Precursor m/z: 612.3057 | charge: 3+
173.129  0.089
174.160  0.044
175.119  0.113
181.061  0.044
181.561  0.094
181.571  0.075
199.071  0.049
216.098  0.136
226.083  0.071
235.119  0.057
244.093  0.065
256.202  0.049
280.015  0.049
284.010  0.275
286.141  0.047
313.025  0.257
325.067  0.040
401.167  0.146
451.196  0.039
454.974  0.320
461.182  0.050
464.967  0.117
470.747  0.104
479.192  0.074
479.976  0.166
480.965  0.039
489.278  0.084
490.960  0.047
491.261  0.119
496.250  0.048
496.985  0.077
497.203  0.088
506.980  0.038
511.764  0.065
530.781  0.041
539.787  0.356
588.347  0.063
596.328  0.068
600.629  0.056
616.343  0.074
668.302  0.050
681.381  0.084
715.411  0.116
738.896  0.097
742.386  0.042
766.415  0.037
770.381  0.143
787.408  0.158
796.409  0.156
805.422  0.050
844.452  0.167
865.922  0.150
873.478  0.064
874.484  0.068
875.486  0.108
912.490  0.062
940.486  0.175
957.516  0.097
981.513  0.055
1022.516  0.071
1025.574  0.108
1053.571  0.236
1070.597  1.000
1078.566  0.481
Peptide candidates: {"NEDDK[Acetyl]LPHEVAEQLR": 0.99}
Monoisotopic mass: 1833.8857 Da; Error: +5.2 ppm; Cleavages seen: 10 of 14; Protein: ARS-binding factor 1 (ABF1, P14164); Protein positions: 638-652; Species: Saccharomyces cerevisiae; Neutral mass: 1833.895 Da; Order not fixed by the main ion series: N1-E2, A11-L14
Fragment matches: 175.119 [y1]; 616.343 [y5]; 715.411 [y6]; 844.452 [y7]; 981.513 [y8]; 491.261 [y8++]; 1078.566 [y9]; 539.787 [y9++]; 596.328 [y10++]; 681.381 [y11++]; 738.896 [y12++]; 796.409 [y13++]; 244.093 [b2]; 530.781 [y9-H2O++]; 787.408 [y13-H2O++]; 226.083 [b2-H2O]; 216.098 [a2]; 401.167 [DDK[Acetyl] internal]

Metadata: The sample originates from Saccharomyces cerevisiae. Sample details: material: cells; medium: medium lacking leucine and uracil. Digestion enzyme: trypsin. Recorded with HCD fragmentation (instrument: Orbitrap Eclipse).